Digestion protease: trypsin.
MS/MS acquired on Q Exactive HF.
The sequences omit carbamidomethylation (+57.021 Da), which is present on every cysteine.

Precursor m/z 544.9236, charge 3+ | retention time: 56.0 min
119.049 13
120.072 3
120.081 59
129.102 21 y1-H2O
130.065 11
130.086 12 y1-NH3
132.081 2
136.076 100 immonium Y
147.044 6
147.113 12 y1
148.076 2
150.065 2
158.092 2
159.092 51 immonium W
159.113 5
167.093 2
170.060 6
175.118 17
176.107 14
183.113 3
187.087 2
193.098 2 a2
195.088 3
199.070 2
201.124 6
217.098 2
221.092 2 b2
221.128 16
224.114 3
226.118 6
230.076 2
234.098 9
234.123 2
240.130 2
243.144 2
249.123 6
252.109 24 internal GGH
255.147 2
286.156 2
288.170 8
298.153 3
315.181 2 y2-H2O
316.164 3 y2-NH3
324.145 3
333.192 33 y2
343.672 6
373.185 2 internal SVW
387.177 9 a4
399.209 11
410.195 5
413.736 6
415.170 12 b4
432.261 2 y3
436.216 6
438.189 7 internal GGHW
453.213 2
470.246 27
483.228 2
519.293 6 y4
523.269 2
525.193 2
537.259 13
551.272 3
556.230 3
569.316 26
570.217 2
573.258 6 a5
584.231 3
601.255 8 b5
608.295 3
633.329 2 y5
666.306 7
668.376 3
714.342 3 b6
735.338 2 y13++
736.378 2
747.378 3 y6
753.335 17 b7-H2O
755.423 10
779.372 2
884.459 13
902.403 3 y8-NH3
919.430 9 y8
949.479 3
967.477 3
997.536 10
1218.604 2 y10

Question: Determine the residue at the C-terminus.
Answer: K, lysine.

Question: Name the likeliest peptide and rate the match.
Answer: YGGHWLGDNNSVWK
Probability correct: 99%
Probable second peptide in the scan: FTFNKLESVVASHR (3+), giving y1 175.118, b2 249.123, y3 399.209, y4 470.246, y5 569.316, y8 884.459